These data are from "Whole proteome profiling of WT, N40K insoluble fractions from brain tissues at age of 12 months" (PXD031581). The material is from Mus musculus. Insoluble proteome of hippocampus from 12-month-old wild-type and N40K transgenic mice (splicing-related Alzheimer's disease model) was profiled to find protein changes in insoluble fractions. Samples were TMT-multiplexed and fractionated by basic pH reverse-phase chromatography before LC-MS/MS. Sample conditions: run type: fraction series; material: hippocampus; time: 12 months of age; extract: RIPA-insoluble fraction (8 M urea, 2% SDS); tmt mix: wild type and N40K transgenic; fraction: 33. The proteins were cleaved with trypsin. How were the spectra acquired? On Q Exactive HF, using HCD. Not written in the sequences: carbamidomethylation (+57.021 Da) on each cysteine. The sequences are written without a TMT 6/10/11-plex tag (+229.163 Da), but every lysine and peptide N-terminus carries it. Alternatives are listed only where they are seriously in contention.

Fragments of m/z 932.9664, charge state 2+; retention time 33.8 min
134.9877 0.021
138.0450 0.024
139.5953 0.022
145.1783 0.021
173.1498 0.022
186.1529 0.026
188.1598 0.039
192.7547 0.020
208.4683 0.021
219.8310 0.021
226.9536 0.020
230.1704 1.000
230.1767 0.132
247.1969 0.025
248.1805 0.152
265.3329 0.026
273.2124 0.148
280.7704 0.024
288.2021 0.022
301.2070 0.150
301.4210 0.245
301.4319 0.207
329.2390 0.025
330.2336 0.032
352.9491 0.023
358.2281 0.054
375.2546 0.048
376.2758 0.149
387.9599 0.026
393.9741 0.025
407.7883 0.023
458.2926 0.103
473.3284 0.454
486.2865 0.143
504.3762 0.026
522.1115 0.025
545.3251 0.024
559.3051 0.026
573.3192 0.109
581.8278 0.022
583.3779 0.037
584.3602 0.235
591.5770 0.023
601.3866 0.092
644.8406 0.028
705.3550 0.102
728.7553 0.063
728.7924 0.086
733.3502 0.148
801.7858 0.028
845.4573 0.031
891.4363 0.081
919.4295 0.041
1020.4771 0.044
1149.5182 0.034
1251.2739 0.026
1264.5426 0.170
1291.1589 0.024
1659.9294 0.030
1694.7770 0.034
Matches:
1) AGQSCWTEDQPK (almost certain, 99%)
Bonds covered: 11 of 11 | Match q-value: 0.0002 | Precursor neutral mass: 1863.918 Da | Residues whose order the peaks leave open: none
Peaks accounted for:
* 376.2758 = y1
* 473.3284 = y2
* 601.3866 = y3
* 845.4573 = y5
* 301.2070 = b1
* 358.2281 = b2
* 486.2865 = b3
* 573.3192 = b4
* 733.3502 = b5
* 919.4295 = b6
* 1020.4771 = b7
* 1149.5182 = b8
* 1264.5426 = b9
* 583.3779 = y3-H2O
* 584.3602 = y3-NH3
* 273.2124 = a1
* 330.2336 = a2
* 458.2926 = a3
* 545.3251 = a4
* 705.3550 = a5
* 891.4363 = a6
* 230.1704 = intact tag